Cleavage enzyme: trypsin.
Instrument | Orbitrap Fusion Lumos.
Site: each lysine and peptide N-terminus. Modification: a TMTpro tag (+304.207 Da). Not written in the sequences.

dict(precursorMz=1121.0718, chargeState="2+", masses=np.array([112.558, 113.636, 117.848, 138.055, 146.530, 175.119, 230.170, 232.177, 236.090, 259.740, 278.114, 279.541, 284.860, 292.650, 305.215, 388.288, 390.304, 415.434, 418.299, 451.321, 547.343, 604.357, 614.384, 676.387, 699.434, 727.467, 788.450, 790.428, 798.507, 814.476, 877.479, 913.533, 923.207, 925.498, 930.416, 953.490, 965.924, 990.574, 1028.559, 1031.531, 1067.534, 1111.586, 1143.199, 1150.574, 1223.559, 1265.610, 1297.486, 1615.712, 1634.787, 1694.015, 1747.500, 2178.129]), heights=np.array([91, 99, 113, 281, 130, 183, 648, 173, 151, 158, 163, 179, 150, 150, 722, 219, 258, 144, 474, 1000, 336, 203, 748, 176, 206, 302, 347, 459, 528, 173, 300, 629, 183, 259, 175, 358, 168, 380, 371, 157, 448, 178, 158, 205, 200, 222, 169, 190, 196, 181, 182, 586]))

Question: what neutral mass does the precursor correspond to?
2240.129 Da, i.e. (m/z − 1.00728) × 2.

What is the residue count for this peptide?
13 residues long.

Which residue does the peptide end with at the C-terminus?
That is lysine (K).

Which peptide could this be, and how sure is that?
LEENYNM[+15.9949]NDALYK
Certainty: confident

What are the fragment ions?
451.321 = y1, 614.384 = y2, 727.467 = y3, 798.507 = y4, 913.533 = y5, 418.299 = b1, 547.343 = b2, 676.387 = b3, 790.428 = b4, 953.490 = b5, 1067.534 = b6, 1150.574 = b7-64, 390.304 = a1, 925.498 = a5, 305.215 = intact tag

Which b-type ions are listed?
b1, b2, b3, b4, b5 and b6.

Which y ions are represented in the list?
y1, y2, y3, y4 and y5.

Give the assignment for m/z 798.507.
The peak at m/z 798.507 is y4: the last 4 residues (ALYK), charge 1+.

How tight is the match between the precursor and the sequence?
Calculated m/z: 1121.0713; error: +0.5 ppm.